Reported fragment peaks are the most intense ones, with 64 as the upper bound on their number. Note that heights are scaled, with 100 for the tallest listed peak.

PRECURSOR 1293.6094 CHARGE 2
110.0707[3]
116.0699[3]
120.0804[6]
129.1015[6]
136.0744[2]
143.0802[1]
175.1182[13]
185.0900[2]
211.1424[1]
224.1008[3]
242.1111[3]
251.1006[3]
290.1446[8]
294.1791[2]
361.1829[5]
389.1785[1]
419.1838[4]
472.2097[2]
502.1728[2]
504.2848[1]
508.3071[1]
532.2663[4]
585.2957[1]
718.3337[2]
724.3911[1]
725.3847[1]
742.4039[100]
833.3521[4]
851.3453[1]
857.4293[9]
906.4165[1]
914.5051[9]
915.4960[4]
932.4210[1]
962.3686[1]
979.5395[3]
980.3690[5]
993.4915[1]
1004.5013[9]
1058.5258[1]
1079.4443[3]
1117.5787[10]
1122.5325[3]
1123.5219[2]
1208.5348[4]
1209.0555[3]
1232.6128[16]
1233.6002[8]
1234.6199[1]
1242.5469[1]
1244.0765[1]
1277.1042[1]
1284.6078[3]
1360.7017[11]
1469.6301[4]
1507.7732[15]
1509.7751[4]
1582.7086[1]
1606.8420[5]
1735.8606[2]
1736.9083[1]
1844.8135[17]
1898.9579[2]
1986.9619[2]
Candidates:
  VAGDEESYEVFKDLFDPIIEDR (prob. 0.99)
Modifications: none
Molecular formula: C116H172N26O41
Calculated mass: 2585.2173 Da
Matched intensity: 75%
Backbone bonds with an ion: 18 of 21
From protein: Creatine kinase B-type (CKB, P12277)
Taxon: Homo sapiens
Measured neutral mass: 2585.204 Da
Ions assigned: 120.0804 [imm F], 136.0744 [imm Y], 175.1182 [y1+], 211.1424 [internal PI], 251.1006 [internal SY], 290.1446 [y2+], 419.1838 [y3+], 472.2097 [b5+], 532.2663 [y4+], 724.3911 [y6-H2O+], 725.3847 [y6-NH3+], 742.4039 [y6+], 851.3453 [b8+], 857.4293 [y7+], 962.3686 [b9-H2O+], 980.3690 [b9+], 993.4915 [y16++], 1004.5013 [y8+], 1079.4443 [b10+], 1117.5787 [y9+], 1122.5325 [y18++], 1232.6128 [y10+], 1244.0765 [y21++], 1284.6078 [precursor-H2O++], 1360.7017 [y11+], 1469.6301 [b13+], 1507.7732 [y12+], 1582.7086 [b14+], 1606.8420 [y13+], 1735.8606 [y14+], 1844.8135 [b16+], 1898.9579 [y15+]

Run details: Sample species: Homo sapiens. Ions fragmented via HCD.